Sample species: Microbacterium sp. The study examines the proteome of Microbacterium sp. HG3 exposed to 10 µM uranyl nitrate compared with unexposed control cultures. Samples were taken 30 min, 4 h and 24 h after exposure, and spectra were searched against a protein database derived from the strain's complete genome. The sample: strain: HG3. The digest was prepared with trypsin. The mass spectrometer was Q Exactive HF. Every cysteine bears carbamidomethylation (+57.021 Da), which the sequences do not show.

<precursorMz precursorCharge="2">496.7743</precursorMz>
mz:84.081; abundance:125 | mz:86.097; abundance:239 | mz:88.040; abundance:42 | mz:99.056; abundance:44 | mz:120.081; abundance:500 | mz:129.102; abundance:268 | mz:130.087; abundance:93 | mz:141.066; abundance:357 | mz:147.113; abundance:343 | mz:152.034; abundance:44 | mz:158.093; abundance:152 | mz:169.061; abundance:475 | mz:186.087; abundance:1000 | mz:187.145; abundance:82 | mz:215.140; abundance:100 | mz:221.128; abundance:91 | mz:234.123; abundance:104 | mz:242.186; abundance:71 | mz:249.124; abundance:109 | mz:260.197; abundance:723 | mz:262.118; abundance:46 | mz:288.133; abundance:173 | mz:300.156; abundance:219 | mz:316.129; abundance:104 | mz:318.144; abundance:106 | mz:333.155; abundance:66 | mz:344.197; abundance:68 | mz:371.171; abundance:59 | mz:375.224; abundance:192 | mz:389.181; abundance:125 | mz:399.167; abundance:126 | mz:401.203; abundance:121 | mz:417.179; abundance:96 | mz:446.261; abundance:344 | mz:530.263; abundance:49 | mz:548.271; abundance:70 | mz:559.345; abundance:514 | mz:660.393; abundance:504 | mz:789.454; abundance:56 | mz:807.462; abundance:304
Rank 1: ANFTIADLK
Conf.: medium, 75%
Other candidates: ANFTIADIK - very low, 25%
Leucine and isoleucine cannot be told apart here.
Neutral mass: 991.534 Da
Assigned peaks under the best match: y1+ 147.113 | y2+ 260.197 | y3+ 375.224 | y4+ 446.261 | y5+ 559.345 | y6+ 660.393 | y7+ 807.462 | b2+ 186.087 | b3+ 333.155 | y1-H2O+ 129.102 | y1-NH3+ 130.087 | y2-H2O+ 242.186 | y7-H2O+ 789.454 | b2-NH3+ 169.061 | b3-NH3+ 316.129 | b4-NH3+ 417.179 | b5-NH3+ 530.263 | a2+ 158.093 | internal TI-CO 187.145 | internal TI 215.140 | internal FT-CO 221.128 | internal NF-CO 234.123 | internal FT 249.124 | internal NF 262.118 | internal IAD 300.156 | internal TIAD 401.203 | imm(K-NH3) 84.081 | imm(L/I) 86.097 | imm(D) 88.040 | imm(F) 120.081